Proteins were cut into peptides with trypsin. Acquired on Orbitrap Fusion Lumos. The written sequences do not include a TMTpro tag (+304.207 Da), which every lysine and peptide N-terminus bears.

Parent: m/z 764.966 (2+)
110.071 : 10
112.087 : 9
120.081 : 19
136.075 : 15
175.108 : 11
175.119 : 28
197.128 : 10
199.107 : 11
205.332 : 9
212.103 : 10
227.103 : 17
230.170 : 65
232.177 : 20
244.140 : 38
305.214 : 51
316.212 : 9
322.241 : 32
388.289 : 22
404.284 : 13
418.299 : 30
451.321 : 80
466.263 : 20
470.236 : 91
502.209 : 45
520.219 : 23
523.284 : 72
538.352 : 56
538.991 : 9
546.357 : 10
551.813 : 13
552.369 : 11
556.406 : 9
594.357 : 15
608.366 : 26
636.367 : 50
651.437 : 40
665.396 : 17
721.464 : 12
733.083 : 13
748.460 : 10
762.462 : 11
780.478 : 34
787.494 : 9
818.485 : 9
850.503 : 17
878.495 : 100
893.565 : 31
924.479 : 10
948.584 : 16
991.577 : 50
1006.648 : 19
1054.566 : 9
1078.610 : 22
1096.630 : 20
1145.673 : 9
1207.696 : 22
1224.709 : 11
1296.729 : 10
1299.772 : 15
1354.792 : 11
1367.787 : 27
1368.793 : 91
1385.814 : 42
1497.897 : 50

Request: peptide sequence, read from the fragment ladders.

For precursor m/z 764.966 and charge 2+: neutral mass 1527.917 Da.

y ladder as read from the C-terminus, with water plus a proton (19.018) as the base:
y1 451.321: +432.303 = K(+304.21)
y2 538.352: +87.031 = S
y3 651.437: +113.085 = L/I
y4 780.478: +129.041 = E
y5 893.565: +113.087 = L/I
y6 1006.648: +113.083 = L/I
From the final y ion to the full peptide (MH+): 522.28 = a gap that may be A + M(+15.99), or M + S, after taking off the terminal +304.21 (this step gives no order)

b ions in order from the N-terminus, measured from a proton (1.007):
b? 523.284: +522.277 = a gap that may be A + M(+15.99), or M + S, after taking off the terminal +304.21 (this step gives no order)
b? 636.367: +113.083 = L/I
b? 878.495: +242.128 = a gap that may be E + L/I (this step gives no order)
b? 991.577: +113.082 = L/I
b? 1078.610: +87.033 = S
Subtracting water and the last b ion from MH+: 432.30 = K(+304.21)

Putting the steps together: [gap 522.277]LLELSK. This is not a full sequence. L stands for leucine or isoleucine, which have the same mass.

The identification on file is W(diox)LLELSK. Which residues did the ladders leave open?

522.277 Da is (tmtpro)-W(diox), whose residues add up to 522.276.
The peptide's calculated mass is 1527.916 Da.

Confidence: 90%
Peak labels:
ion	m/z
intact tag	305.214
y1	451.321
b1	523.284
y2	538.352
b2	636.367
y3	651.437
a3	721.464
y4-H2O	762.462
y4	780.478
a4	850.503
b4	878.495
y5	893.565
b5	991.577
y6	1006.648
b6	1078.610